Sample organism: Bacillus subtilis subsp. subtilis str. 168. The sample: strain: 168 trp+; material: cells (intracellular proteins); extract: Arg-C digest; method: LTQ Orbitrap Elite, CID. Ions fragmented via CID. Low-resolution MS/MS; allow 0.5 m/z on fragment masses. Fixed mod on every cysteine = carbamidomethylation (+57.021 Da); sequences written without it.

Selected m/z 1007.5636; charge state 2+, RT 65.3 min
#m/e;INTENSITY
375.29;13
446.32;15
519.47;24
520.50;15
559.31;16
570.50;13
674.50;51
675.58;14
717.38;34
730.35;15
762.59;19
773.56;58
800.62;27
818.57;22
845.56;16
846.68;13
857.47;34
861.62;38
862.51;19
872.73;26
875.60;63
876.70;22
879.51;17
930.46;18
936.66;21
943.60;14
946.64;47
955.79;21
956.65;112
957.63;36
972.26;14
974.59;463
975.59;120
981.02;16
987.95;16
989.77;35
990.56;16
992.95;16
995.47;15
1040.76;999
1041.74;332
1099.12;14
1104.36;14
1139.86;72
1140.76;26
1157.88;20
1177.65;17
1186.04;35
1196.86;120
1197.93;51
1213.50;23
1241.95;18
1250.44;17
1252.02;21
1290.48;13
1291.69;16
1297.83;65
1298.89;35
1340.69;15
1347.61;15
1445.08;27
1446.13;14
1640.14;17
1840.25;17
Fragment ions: 674.50 = y6+; 773.56 = y7+; 872.73 = y8+; 1040.76 = y10+; 1139.86 = y11+; 1196.86 = y12+; 1297.83 = y13+; 1445.08 = y14+; 717.38 = b6+; 818.57 = b7+; 875.60 = b8+; 974.59 = b9+; 800.62 = b7-H2O+; 857.47 = b8-H2O+; 956.65 = b9-H2O+; 946.64 = a9+; 675.58 = y6+ M+1; 876.70 = b8+ M+1; 975.59 = b9+ M+1; 1041.74 = y10+ M+1; 1140.76 = y11+ M+1; 1197.93 = y12+ M+1; 1298.89 = y13+ M+1; 1446.13 = y14+ M+1
Assignment: VILQ(deam)DFTGVPAVVDLASLR
Certainty: 90%
Close rivals: none
Modifications: deamidation on Q4; Formula: C92H152N22O28; Mass error: -1.0 ppm; Explained intensity: 79%; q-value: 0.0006; Organism: Bacillus subtilis; Residues the ladder does not order: V1-D5, P10-A11, D14-R19